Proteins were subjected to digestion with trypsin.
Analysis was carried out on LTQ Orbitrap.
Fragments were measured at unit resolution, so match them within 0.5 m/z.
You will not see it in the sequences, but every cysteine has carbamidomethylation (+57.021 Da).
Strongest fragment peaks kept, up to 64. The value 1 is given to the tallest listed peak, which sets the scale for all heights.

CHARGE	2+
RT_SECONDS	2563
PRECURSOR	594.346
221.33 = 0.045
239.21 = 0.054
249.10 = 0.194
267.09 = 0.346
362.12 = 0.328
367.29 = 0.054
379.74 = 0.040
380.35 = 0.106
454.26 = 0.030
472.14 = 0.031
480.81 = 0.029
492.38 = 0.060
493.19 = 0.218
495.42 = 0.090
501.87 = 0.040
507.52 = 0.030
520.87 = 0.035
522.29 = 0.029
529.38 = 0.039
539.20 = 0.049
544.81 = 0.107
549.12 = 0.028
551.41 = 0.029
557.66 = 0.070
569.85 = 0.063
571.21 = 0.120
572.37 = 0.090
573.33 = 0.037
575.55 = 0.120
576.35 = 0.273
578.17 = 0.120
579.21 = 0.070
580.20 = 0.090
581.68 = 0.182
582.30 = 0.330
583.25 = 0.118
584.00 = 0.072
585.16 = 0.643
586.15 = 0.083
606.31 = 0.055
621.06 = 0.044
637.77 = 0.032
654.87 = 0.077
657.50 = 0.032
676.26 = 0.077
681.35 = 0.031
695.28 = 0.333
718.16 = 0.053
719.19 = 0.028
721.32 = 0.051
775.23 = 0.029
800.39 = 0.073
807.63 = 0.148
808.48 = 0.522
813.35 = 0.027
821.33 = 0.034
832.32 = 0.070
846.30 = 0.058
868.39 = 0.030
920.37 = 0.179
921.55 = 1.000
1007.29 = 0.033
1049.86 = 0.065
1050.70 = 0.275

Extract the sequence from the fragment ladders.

Neutral precursor mass: 1186.677 Da, from m/z 594.346 at charge 2+.

The y-ion series, read from the C-terminus, with a start of 19.018 (water plus a proton):
y(n) 367.29: +348.27 = an unread stretch
y(n) 495.42: +128.13 = K/Q
y(n) 582.30: +86.88 = S
y(n) 695.28: +112.98 = L/I
y(n) 808.48: +113.20 = L/I
y(n) 921.55: +113.07 = L/I
y(n) 1050.70: +129.15 = E
Subtract the last y ion from the whole peptide (MH+): 136.98 = H

From a start of one proton (1.007), the b ions read from the N-terminal end:
b2 267.09: +266.08 = maybe E + H; order not shown
b3 380.35: +113.26 = L/I
b4 493.19: +112.84 = L/I
b5 606.31: +113.12 = L/I
b7 821.33: +215.02 = maybe K/Q + S, or N + T; order not shown
Difference between MH+ less water and the last b ion: 348.34 = an unread stretch

Combined: HELLLS(K/Q)<gap 348.27>. These steps give only the mass of each gap. L = Leu or Ile.

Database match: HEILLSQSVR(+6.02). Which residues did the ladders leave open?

348.27 Da is SVR(+6.02), whose residues add up to 348.222.
The peptide's calculated mass is 1186.677 Da.

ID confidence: confident, 99%
Fragment assignments: 239.21 a2, 249.10 b2-18, 267.09 b2, 362.12 b3-18, 367.29 y3, 380.35 b3, 493.19 b4, 495.42 y4, 582.30 y5, 583.25 y5+i, 585.16 p-18(2+), 606.31 b5, 695.28 y6, 808.48 y7, 821.33 b7, 921.55 y8, 1050.70 y9